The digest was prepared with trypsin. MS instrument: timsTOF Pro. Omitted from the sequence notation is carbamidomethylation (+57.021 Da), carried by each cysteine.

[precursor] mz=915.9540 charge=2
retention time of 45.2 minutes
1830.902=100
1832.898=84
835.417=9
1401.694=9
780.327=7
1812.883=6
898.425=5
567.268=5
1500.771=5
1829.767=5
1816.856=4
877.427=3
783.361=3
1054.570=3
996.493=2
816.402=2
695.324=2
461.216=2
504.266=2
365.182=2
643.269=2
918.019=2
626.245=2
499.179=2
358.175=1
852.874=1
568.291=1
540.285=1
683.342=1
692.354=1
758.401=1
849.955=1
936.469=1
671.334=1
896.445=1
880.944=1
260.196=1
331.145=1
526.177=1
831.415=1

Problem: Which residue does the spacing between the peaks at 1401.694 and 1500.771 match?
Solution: Peak-to-peak difference 99.077; matches valine (V), residue mass 99.068.

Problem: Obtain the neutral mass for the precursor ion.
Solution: 1829.893 Da, the result of (m/z minus 1.00728) times 2.

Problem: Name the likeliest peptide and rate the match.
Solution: AQMVHQSLTPYAEDLK
Confidence: 99%

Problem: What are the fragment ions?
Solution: y2 +LK 260.20; y4 +ED 504.27; y7 +PYA 835.42; y8 +T 936.47; y12 1401.69; y13 +V 1500.77; y14(2+) +M 816.40; b3 +AQM 331.15; b5 +VH 567.27; b6 +Q 695.32; b9 +SLT 996.49; y12-18(2+) 692.35; b8-18 877.43; precursor 1830.90

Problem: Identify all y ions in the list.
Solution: y2, y4, y7, y8, y12, y13 and y14.